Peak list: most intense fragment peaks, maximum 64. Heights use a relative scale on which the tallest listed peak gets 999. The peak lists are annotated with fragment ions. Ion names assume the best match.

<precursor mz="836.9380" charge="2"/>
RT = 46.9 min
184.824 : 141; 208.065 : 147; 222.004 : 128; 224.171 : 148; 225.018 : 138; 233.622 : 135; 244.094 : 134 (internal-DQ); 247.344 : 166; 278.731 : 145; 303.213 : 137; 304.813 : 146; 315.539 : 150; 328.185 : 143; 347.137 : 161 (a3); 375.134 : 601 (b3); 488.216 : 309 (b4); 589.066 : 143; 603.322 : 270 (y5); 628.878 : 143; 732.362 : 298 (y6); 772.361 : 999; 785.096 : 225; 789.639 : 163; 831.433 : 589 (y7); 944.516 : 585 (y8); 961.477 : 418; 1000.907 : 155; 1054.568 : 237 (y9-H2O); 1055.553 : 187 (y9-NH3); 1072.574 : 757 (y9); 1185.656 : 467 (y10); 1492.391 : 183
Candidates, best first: {"MDQLIQLVEATQQR": "confident"}
Monoisotopic mass: 1671.8614 Da
Explained intensity: 53%
Cleavages seen: 7 of 13
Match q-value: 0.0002
Taxon: Chlorobaculum tepidum
Measured neutral mass: 1671.861 Da

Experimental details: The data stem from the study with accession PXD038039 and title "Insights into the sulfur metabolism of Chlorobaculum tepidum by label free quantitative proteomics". The sample was obtained from Chlorobaculum tepidum TLS. Recorded for this sample: material: extracellular sulfur globules; time: 20 hours post incubation. The digest was prepared with trypsin. Fragmentation was done with HCD.